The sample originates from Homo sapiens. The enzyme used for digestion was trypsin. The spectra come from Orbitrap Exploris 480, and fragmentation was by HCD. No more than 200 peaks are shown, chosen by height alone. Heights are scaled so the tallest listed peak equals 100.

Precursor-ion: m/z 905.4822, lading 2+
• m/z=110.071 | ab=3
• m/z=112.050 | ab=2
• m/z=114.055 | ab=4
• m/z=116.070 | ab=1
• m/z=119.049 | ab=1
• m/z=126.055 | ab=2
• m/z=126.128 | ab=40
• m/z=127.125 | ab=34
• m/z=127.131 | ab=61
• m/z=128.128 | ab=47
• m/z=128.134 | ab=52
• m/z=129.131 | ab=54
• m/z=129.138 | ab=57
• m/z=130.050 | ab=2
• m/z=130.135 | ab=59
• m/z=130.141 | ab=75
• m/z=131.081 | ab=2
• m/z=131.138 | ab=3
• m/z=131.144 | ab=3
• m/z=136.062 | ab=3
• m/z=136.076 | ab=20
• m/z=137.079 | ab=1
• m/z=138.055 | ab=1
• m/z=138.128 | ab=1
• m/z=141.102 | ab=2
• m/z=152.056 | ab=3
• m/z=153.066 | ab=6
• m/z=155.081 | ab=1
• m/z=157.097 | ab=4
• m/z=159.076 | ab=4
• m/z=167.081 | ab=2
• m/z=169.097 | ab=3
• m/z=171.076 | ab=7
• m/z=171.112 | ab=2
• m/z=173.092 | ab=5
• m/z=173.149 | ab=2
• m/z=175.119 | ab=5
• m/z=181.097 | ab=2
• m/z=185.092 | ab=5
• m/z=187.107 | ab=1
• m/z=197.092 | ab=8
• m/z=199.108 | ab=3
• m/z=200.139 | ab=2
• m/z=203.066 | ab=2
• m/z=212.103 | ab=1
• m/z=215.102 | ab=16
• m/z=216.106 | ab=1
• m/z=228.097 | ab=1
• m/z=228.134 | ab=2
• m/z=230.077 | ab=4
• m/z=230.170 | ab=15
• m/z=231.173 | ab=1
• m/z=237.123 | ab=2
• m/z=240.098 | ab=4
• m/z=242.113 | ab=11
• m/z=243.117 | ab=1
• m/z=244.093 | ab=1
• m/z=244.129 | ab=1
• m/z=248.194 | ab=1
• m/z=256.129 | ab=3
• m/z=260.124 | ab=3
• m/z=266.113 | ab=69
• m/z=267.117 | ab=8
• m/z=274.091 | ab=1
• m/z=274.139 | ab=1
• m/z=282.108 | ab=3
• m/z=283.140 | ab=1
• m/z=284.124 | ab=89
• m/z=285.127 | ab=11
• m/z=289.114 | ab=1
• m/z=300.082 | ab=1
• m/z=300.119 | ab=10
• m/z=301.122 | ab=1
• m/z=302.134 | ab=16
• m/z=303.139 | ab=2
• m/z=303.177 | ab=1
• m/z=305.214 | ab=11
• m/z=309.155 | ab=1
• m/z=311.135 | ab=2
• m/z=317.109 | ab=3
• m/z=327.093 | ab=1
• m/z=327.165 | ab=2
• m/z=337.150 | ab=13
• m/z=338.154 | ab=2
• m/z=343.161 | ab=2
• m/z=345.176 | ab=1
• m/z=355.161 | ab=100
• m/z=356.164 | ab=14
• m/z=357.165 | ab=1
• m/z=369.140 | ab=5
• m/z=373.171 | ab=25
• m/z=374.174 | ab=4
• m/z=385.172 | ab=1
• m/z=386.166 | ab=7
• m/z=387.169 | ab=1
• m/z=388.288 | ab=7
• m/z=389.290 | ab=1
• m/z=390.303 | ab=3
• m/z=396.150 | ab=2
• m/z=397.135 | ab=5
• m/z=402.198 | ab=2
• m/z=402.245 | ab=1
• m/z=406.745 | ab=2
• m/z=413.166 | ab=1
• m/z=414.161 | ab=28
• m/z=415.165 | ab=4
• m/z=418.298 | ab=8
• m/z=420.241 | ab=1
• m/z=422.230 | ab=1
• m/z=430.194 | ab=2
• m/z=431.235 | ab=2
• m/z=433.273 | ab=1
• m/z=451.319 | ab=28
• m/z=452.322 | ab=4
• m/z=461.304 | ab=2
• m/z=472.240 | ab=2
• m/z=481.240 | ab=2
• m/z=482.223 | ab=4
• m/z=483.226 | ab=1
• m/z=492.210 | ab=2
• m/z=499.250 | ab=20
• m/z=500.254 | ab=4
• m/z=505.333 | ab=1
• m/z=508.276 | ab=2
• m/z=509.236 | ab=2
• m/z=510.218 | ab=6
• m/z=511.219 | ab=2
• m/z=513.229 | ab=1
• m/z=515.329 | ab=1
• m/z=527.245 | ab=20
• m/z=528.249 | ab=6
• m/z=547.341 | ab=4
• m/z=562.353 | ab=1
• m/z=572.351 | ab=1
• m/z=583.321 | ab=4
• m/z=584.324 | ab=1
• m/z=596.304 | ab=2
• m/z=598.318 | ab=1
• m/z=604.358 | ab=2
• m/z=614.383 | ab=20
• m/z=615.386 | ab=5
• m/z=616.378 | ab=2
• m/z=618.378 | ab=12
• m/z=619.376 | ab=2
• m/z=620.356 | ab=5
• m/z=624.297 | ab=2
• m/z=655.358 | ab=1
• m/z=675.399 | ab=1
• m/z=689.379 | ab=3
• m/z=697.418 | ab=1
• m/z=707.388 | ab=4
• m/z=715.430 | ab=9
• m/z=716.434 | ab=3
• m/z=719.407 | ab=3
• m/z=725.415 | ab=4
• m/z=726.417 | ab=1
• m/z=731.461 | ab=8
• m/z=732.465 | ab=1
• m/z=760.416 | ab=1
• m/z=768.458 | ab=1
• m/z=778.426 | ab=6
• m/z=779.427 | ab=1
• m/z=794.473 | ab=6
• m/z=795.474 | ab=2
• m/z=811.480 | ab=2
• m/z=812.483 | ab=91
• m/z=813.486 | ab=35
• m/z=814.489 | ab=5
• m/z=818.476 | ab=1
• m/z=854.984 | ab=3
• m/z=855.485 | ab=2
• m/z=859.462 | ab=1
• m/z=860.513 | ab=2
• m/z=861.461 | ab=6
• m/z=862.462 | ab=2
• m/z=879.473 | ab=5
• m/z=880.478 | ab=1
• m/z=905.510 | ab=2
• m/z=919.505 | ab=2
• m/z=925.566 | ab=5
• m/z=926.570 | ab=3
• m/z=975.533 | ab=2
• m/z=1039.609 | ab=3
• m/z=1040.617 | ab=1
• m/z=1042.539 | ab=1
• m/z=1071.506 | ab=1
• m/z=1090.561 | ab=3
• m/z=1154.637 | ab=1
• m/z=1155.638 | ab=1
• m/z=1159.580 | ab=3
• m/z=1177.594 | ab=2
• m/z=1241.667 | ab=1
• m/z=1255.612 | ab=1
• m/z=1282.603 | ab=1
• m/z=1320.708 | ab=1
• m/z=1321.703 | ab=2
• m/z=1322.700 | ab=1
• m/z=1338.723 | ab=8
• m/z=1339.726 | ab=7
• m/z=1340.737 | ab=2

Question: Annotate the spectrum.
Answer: 114.06 b1, 126.13 tag reporter, 127.13 tag reporter, 127.13 tag reporter, 128.13 tag reporter, 128.13 tag reporter, 129.13 tag reporter, 129.14 tag reporter, 130.14 tag reporter, 130.14 tag reporter, 131.08 SA-CO internal, 131.14 tag reporter, 131.14 tag reporter, 136.08 Imm-Y, 137.08 Imm-Y isotope, 157.10 PS-CO internal, 159.08 SA internal, 167.08 PS-H2O internal, 171.11 AV internal, 181.10 PT-H2O internal, 185.09 PS internal, 187.11 a2, 197.09 b2-H2O, 199.11 PT internal, 200.14 NL-CO internal, 203.07 SD internal, 215.10 b2, 216.11 b2 isotope, 228.13 NL internal, 230.08 DN internal, 242.11 TSA-H2O internal, 243.12 TSA-H2O internal isotope, 260.12 TSA internal, 274.14 a3, 282.11 PSD-H2O internal, 284.12 b3-H2O, 285.13 b3-H2O isotope, 300.12 PSD internal, 301.12 PSD internal isotope, 302.13 b3, 303.14 b3 isotope, 305.21 cleaved tag, 317.11 SDN internal, 343.16 DNL internal, 345.18 a4, 355.16 b4-H2O, 356.16 b4-H2O isotope, 357.17 b4-H2O 2nd isotope, 373.17 b4, 374.17 b4 isotope, 414.16 PSDN internal, 415.17 PSDN internal isotope, 430.19 SDNL internal, 451.32 y1, 452.32 y1 isotope, 472.24 b5, 527.25 PSDNL internal, 528.25 PSDNL internal isotope, 614.38 y2, 615.39 y2 isotope, 624.30 PSDNLP internal, 697.42 y3-H2O, 715.43 y3, 716.43 y3 isotope, 794.47 y4-H2O, 795.47 y4-H2O isotope, 812.48 y4, 813.49 y4 isotope, 814.49 y4 2nd isotope, 925.57 y5, 926.57 y5 isotope, 1039.61 y6, 1040.62 y6 isotope, 1154.64 y7, 1155.64 y7 isotope, 1241.67 y8, 1320.71 y9-H2O, 1321.70 y9-NH3, 1322.70 y9-NH3 isotope, 1338.72 y9, 1339.73 y9 isotope, 1340.74 y9 2nd isotope

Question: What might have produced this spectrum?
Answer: (ac)-ATSAVPSDNLPTYK(tmtpro)
Estimated probability: 99%

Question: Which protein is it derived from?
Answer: Ras-related protein M-Ras (MRAS, O14807), residues 2 to 15.

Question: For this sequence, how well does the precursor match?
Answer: Since the calculated m/z is 905.4813, the error works out to +1.0 ppm.

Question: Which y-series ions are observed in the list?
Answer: y1, y2, y3, y4, y5, y6, y7, y8 and y9.

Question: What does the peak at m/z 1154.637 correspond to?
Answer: The ion y7 accounts for m/z 1154.637: the last 7 residues (DNLPTYK), charge 1+.